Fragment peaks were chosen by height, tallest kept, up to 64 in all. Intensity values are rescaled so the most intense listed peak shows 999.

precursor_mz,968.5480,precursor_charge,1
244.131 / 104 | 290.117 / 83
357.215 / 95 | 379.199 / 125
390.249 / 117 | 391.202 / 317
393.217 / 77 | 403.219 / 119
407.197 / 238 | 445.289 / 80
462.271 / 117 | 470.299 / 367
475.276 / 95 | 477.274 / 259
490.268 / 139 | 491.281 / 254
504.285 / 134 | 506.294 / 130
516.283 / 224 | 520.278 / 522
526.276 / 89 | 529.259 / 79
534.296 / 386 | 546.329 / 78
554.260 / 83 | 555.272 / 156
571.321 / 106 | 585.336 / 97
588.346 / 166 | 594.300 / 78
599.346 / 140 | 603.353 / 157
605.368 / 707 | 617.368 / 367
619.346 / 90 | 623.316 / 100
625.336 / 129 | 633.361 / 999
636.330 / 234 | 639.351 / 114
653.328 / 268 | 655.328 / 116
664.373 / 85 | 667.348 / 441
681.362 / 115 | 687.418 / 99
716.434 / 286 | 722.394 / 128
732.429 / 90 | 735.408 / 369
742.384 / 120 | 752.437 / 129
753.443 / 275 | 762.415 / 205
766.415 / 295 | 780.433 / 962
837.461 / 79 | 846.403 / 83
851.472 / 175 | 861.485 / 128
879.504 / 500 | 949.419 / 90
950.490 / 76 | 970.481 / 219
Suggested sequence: LLYSGVFVA
Estimated confidence: 0.99
Mods: none | Precursor mass error: +2.9 ppm | Intensity explained: 41% | Backbone bonds with an ion: 6 of 8 | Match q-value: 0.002 | Protein: V-type proton ATPase 21 kDa proteolipid subunit c'' (ATP6V0B, Q99437) | Position in protein: 6-14
Fragment ions: y7 (742.384) | b4 (477.274) | b5 (534.296) | b6 (633.361) | b7 (780.433) | b8 (879.504) | y8-H2O (837.461) | b5-H2O (516.283) | b7-H2O (762.415) | b8-H2O (861.485) | a5 (506.294) | a6 (605.368) | a7 (752.437) | int SGV (244.131) | int SGVF (391.202) | int YSGV (407.197)

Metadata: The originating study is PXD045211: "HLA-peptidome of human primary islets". This sample is of Homo sapiens origin. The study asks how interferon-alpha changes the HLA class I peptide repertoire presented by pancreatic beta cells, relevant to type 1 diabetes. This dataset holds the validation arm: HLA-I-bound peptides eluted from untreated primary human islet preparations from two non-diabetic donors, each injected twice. The sample: material: pancreatic islets; clinical group: non-diabetic donor; treatment: none (untreated); extract: HLA class I-bound peptides (W6/32 immunoprecipitation). The peptides went into the measurement without being digested by a protease. Spectra were acquired on timsTOF SCP.